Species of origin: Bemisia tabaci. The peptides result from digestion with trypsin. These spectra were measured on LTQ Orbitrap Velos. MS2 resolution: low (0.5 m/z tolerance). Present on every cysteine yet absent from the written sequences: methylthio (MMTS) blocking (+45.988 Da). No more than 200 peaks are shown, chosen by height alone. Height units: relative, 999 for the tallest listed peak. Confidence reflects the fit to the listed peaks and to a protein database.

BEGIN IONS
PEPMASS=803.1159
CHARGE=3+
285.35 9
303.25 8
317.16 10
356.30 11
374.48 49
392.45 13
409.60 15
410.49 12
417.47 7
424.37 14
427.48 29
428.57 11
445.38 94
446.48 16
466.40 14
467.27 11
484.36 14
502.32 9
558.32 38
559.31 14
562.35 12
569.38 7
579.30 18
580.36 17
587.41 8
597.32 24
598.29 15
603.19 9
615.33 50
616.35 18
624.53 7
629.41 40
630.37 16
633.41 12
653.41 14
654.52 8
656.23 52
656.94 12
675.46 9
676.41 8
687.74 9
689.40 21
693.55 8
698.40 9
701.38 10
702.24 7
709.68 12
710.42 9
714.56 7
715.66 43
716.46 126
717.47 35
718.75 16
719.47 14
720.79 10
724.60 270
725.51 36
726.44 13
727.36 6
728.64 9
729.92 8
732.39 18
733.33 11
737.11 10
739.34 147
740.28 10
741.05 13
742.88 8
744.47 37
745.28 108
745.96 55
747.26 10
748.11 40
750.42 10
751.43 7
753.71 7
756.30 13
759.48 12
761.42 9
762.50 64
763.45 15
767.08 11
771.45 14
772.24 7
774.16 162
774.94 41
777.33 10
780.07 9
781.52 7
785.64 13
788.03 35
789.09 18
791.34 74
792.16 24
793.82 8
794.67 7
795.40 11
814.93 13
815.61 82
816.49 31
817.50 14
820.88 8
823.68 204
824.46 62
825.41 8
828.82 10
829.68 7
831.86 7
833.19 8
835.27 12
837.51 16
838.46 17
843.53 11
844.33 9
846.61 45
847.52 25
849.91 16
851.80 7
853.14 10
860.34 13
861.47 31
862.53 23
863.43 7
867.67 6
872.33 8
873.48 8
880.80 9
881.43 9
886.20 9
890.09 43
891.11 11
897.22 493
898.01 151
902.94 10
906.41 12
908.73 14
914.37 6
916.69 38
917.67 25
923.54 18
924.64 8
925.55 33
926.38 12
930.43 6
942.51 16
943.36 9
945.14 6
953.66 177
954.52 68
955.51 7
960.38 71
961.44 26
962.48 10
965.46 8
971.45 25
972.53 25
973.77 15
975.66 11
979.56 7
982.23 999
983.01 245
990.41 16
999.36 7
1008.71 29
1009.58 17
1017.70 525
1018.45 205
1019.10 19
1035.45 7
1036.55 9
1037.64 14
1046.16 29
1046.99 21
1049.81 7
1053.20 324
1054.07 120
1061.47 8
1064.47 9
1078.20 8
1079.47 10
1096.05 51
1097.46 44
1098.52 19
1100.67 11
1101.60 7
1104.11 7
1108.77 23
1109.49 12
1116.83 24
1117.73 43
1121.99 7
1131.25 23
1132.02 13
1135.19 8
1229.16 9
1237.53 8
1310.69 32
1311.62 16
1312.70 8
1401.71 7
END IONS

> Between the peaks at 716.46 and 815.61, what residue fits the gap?
The difference is 99.15, which corresponds to valine (V), residue mass 99.07.

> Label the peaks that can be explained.
374.48 [y4]; 445.38 [y5 +A]; 629.41 [y7 +AL]; 716.46 [y8 +S]; 815.61 [y9 +V]; 656.23 [y14(2+)]; 724.60 [y15(2+) +H]; 774.16 [y16(2+) +V]; 823.68 [y17(2+) +V]; 897.22 [y18(2+) +F]; 1053.20 [y22(2+)]; 745.28 [y23(3+) +Q]; 615.33 [b7]; 762.50 [b8 +F]; 861.47 [b9 +V]; 846.61 [b17(2+)]; 890.09 [b18(2+) +S]; 925.55 [b19(2+) +A]; 1046.16 [b22(2+) +LAG]; 1131.25 [b24(2+) +VA]; 744.47 [b8-H2O]; 788.03 [b16-H2O(2+)]; 739.34 [y23-H2O(3+) or b15-NH3(2+)]; 953.66 [y19(2+) or y11-H2O]; 982.23 [b20(2+) or y20(2+)]; 1017.70 [y21(2+) or b21(2+)]; 446.48 [y5 iso1]; 616.35 [b7 iso1]; 630.37 [y7 iso1]; 717.47 [y8 iso1]; 763.45 [b8 iso1]; 816.49 [y9 iso1]

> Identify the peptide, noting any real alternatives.
SSQAAGLFVVHPIEGVVSALAGVAK
Posterior probability: 99%
Alternative assignments: none